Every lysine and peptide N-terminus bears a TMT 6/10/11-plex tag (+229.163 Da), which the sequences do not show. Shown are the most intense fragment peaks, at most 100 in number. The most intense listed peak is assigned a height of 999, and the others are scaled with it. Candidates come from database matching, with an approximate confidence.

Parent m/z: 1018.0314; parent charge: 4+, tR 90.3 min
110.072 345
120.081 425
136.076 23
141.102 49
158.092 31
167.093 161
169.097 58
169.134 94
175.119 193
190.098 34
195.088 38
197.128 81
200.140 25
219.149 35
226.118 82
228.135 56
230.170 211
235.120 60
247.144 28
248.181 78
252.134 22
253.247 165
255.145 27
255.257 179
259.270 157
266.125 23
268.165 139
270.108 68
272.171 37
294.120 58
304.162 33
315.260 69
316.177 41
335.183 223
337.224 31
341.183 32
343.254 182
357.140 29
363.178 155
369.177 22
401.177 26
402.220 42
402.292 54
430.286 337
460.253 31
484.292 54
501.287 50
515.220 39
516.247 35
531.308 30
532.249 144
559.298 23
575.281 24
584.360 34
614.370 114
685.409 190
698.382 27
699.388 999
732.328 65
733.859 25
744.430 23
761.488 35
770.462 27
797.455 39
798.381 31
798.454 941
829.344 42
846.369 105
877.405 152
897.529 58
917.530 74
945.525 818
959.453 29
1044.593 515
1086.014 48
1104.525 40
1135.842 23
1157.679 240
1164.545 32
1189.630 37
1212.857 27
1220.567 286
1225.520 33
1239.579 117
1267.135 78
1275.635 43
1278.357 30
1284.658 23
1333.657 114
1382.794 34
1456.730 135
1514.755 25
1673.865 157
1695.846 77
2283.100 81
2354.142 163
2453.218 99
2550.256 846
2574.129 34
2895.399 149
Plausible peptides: {"LSPGDVFVIPAGHPVAINASSDLNLIGFGINAENNER plus a sodium ion in place of a proton (+21.982 Da), site not determined": 0.90}
Ions assigned:
110.072,H immonium
120.081,F immonium
141.102,internal-PA-CO
158.092,y1-NH3
167.093,internal-GH-CO
169.097,internal-PA
169.134,internal-PV-CO
175.119,y1
195.088,internal-GH
197.128,internal-PV
200.140,internal-IN-CO
219.149,internal-VF-CO
226.118,internal-PAG
228.135,internal-IN
230.170,tag ion
235.120,internal-HP
247.144,internal-VF
266.125,internal-AGH
268.165,internal-PVA
270.108,internal-PGD
304.162,y2
315.260,a1
343.254,b1
357.140,internal-SPGD
363.178,internal-PAGH
369.177,internal-PGDV
401.177,y3-NH3
402.292,a2
430.286,b2
515.220,y4-NH3
516.247,internal-PGDVF
532.249,y4
559.298,internal-PAGHPV
584.360,b4
699.388,b5
732.328,y6
770.462,a6
798.454,b6
829.344,y7-NH3
846.369,y7
917.530,a7
945.525,b7
959.453,y8
1044.593,b8
1157.679,b9
1189.630,b22-H2O^2
1220.567,y11
1275.635,y24^2
1333.657,y12
1382.794,b12
1456.730,y28^2
1673.865,y15
2283.100,y21
2354.142,y22
2453.218,y23
2550.256,y24
2895.399,y28-NH3

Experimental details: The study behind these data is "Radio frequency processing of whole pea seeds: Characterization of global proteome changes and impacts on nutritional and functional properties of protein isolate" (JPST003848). In terms of species, the sample is from Lathyrus oleraceus subsp. oleraceus. Protease used: trypsin. Recorded on Q Exactive.